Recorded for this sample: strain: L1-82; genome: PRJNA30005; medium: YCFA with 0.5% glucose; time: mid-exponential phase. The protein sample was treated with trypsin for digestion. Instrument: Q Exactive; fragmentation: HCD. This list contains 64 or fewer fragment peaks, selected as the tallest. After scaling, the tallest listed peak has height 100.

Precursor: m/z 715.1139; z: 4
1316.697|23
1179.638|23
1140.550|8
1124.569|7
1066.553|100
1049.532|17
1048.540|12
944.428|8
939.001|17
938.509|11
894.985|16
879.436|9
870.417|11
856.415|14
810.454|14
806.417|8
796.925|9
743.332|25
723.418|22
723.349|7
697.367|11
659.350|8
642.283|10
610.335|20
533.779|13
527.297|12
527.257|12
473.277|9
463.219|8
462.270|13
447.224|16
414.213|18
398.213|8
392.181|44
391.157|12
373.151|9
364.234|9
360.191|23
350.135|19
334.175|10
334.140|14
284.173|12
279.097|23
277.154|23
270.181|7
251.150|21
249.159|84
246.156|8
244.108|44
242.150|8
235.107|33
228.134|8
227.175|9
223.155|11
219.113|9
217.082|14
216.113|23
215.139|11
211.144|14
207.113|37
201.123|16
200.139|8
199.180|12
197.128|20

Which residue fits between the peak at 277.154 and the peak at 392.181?
A difference of 115.027 is observed; it matches aspartate (D), residue mass 115.027.

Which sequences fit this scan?
LYDAFGWESPVYIHLPLITDENHK
Est. probability: 99%
Competing matches: none found

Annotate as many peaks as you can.
int(PV) 197.128 | int(LI-CO) 199.180 | int(LP) 211.144 | int(IT) 215.139 | int(GW-CO) 216.113 | int(ES) 217.082 | int(AF) 219.113 | int(IH-CO) 223.155 | int(LI) 227.175 | int(GW) 244.108 | a2 249.159 | int(IH) 251.150 | b2 277.154 | int(YD) 279.097 | y2 284.173 | int(DAF) 334.140 | int(YDA) 350.135 | int(PVY) 360.191 | int(IHL) 364.234 | int(GWE) 373.151 | b3 392.181 | y3 398.213 | int(YIH) 414.213 | int(SPVY) 447.224 | b4 463.219 | int(PVYI) 473.277 | y4 527.257 | int(YIHL) 527.297 | y9(2+) 533.779 | int(PVYIH) 610.335 | y5 642.283 | int(PVYIHL) 723.418 | y6 743.332 | y13(2+) 796.925 | y7 856.415 | y15(2+) 894.985 | y16(2+) 938.509 | y9-H2O 1048.540 | y9-NH3 1049.532 | y9 1066.553 | y19(2+) 1124.569 | y10 1179.638 | y11 1316.697

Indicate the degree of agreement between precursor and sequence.
Computed m/z 715.1103, giving +5.0 ppm error.

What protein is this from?
Glutamate--tRNA ligase (gltX, C7GBY0), residues 253 to 276.